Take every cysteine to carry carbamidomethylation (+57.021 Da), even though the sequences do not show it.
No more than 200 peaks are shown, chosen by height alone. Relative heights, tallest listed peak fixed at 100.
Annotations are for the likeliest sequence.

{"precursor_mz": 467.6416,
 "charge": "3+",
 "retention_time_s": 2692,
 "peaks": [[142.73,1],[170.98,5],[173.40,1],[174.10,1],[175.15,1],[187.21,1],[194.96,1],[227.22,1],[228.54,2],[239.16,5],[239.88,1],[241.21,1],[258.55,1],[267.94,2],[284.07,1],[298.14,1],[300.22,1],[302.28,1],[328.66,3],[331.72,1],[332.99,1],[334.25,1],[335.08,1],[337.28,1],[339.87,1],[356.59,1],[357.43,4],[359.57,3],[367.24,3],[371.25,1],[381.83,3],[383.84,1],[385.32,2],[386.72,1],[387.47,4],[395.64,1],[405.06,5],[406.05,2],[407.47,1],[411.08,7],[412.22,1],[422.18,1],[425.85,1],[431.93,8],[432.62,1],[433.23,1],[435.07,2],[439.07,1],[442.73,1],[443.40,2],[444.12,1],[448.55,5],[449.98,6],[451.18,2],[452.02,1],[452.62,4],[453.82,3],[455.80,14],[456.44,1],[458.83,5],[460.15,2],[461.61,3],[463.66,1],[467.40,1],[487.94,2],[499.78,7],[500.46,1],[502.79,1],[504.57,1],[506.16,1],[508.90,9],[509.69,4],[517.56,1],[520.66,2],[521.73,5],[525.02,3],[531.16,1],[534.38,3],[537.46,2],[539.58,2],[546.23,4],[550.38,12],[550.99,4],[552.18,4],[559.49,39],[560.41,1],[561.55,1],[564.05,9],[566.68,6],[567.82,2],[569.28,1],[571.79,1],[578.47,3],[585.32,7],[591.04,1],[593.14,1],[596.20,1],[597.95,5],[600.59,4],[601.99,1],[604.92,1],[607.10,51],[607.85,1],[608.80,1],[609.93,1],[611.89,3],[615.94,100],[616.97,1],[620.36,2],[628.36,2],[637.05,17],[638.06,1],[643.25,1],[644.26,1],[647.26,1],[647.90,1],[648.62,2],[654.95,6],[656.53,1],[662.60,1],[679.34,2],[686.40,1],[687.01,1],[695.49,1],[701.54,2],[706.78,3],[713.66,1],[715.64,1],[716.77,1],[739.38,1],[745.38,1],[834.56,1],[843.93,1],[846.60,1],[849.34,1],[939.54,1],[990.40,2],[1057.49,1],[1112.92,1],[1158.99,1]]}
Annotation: 534.38 [y4] | 508.90 [y8++] | 559.49 [y9++ +T] | 615.94 [y10++ +L] | 170.98 [b2 +GL] | 564.05 [b10++] | 550.38 [y9-H2O++] | 607.10 [y10-H2O++]
Hits:
1) GLLTILKKMKQK (0.99)
Modifications: none
Chemical formula: C64H121N17O15S
Precursor mass error: +5.8 ppm
Intensity explained: 46%
Backbone bonds with an ion: 5 of 11
Protein: ADP-ribosylation factor-like protein 2 (ARL2, P36404)
Position in protein: 2-13
Measured neutral mass: 1399.903 Da
Residues whose order the peaks leave open: G1-L2, I5-K8, M9-K10, Q11-K12

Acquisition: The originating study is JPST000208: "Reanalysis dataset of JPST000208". The sample analysed here came from Homo sapiens. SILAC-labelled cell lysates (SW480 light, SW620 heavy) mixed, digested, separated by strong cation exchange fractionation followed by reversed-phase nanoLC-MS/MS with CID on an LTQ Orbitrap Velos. Recorded for this sample: material: cultured cells; health: colorectal cancer; mixed cell lines: SW480 (non-metastatic) and SW620 (metastatic). The digesting enzyme was trypsin. MS instrument: LTQ Orbitrap Velos. The fragment scans are low resolution (about ±0.5 m/z).